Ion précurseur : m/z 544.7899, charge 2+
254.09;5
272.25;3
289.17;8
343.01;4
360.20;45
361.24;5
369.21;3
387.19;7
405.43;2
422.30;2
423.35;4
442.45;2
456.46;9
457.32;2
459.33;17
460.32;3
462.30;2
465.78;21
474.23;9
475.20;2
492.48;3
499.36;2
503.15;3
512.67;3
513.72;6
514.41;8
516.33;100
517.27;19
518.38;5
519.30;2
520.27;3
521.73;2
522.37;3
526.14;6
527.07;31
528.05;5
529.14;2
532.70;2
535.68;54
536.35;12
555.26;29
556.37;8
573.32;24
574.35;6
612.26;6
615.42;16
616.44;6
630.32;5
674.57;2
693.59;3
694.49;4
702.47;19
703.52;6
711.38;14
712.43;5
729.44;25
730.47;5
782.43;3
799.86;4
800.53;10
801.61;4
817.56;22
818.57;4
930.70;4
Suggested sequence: GTLDSVGVANR
Certainty: 0.99
PTMs: none | Formula: C44H77N15O17 | Monoisotopic mass: 1087.5622 Da | Precursor mass error: +2.8 ppm | Matched intensity: 78% | Bonds covered: 8 of 10 | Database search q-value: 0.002 | Neutral mass: 1087.565 Da
Annotated peaks: y(2) at 289.17, y(3) at 360.20, y(4) at 459.33, y(5) at 516.33, y(6) at 615.42, y(7) at 702.47, y(8) at 817.56, y(9) 2+ at 465.78, b(3) at 272.25, b(4) at 387.19, b(5) at 474.23, b(6) at 573.32, b(7) at 630.32, b(8) at 729.44, b(9) at 800.53, y(5)-NH3 at 499.36, b(4)-H2O at 369.21, b(6)-H2O at 555.26, b(7)-H2O at 612.26, b(8)-H2O at 711.38, b(9)-H2O at 782.43, precursor-H2O 2+ at 535.68, y(3) 13C at 361.24, y(4) 13C at 460.32, b(5) 13C at 475.20, y(5) 13C at 517.27, b(6)-H2O 13C at 556.37, b(6) 13C at 574.35, y(6) 13C at 616.44, y(7) 13C at 703.52, b(8)-H2O 13C at 712.43, b(8) 13C at 730.47, b(9) 13C at 801.61, y(8) 13C at 818.57

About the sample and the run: Sample source (organism): Granulicella sp. Sample conditions: strain: 5B5; genome: CP046444; material: cells (cytosolic protein extract); time: day 4 of growth; medium: PSYL5 medium. Protease: trypsin. Setup: LTQ Orbitrap Velos, CID. Fragments were measured at unit resolution, so match them within 0.5 m/z.